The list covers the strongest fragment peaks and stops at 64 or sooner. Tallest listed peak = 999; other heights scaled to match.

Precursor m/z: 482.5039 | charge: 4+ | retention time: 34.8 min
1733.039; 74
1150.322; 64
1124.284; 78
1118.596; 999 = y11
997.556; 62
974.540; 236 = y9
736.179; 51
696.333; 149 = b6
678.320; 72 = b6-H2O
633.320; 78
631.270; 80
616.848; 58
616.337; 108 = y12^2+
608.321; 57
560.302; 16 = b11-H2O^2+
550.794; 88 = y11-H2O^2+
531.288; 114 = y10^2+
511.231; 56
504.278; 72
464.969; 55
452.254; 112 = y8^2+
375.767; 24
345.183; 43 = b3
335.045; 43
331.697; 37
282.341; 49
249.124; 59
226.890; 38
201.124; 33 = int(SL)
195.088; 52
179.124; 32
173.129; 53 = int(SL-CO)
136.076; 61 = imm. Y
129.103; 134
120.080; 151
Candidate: STRTYSLGSALRPSTSRS (0.90)
Modifications: none
Chemical formula: C79H135N27O29
Precursor error: -2.8 ppm
From protein: Vimentin (VIM, P08670)
Location: 34-51
Taxon: Homo sapiens
Precursor neutral mass: 1925.986 Da
Order not shown by the fragments: S1-R3, T4-S6, L11-S18

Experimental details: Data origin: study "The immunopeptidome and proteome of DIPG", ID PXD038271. Sample origin: Homo sapiens. The sample: strain: SU-DIPG38; material: cultured cells; health: diffuse intrinsic pontine glioma; medium: tumor stem medium; extract: HLA-A2 peptide pull-down (BB7.2); method: Q Exactive Plus, nanoLC-MS/MS DDA. The peptides were analyzed without enzymatic digestion.